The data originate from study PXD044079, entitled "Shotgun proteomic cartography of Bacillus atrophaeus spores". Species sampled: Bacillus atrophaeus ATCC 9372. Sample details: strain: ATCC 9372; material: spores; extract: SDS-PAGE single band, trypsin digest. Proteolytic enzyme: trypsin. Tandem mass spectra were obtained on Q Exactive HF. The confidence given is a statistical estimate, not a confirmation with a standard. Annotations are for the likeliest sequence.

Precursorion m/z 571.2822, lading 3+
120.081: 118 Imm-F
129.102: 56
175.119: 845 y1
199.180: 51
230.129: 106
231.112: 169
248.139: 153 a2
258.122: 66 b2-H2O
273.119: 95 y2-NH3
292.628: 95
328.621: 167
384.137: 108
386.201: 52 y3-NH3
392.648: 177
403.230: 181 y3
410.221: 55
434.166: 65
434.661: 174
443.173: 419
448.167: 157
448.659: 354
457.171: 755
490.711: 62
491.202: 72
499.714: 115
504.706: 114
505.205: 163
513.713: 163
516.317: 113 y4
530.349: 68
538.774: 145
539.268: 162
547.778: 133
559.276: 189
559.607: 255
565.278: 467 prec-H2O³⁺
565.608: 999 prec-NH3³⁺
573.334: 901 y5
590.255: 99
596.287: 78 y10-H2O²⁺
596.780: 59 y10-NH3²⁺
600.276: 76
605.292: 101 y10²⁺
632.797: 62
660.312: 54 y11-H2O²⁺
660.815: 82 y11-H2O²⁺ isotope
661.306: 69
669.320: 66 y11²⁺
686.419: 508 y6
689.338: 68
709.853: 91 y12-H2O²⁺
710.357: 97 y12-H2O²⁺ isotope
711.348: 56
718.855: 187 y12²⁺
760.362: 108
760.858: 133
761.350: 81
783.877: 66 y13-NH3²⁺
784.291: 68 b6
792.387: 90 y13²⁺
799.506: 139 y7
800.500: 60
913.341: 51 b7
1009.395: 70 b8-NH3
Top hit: QFVQDQELLGILDR, carrying a calcium ion in place of two protons (+37.947 Da) at an undetermined site (high)
Source protein: Spore coat protein (BATR1942_02180, A0ABM5LUP9)